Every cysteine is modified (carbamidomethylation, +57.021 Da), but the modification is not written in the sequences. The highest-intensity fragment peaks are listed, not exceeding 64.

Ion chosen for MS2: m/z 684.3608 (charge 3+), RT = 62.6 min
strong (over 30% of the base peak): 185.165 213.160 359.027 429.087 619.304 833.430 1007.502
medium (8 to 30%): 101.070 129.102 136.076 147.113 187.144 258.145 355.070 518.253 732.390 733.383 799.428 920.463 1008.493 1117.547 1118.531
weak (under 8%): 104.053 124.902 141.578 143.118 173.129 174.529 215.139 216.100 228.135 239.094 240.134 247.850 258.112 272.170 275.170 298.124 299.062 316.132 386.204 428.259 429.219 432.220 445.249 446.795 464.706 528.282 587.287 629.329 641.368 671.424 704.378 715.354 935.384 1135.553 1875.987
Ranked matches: {"LVMTTIGTVQSSTLTNEQK": "near certain"}
Mods: none
Elemental formula: C86H151N23O32S
Share of listed intensity explained: 67%
Cleavages seen: 11 of 18
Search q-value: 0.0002
Organism: Drosophila melanogaster
Fragment matches: 185.17: a2 | 619.30: y5 | 213.16: b2 | 833.43: y7 | 1007.50: y9 | 920.46: y8 | 732.39: y6 | 518.25: y4 | 258.15: y2-NH3 | 101.07: immonium Q | 129.10: y1-H2O | 1117.55: y10-H2O | 187.14: internal TI-CO | 147.11: y1 | 799.43: b8-H2O | 1118.53: y10-NH3 | 386.20: y3-H2O | 228.14: internal VQ | 215.14: internal TI | 528.28: b5-H2O | 104.05: immonium M | 1135.55: y10 | 275.17: y2 | 216.10: internal QS | 715.35: y6-NH3 | 641.37: b6-H2O | 445.25: b4

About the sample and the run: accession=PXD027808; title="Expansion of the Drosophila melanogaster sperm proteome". Source organism: Drosophila melanogaster. Conditions of this sample: strain: w1118; material: sperm from seminal vesicles; time: 7 days old; medium: cornmeal medium. Peptides were generated by digestion with trypsin. Analysis was carried out on Q Exactive.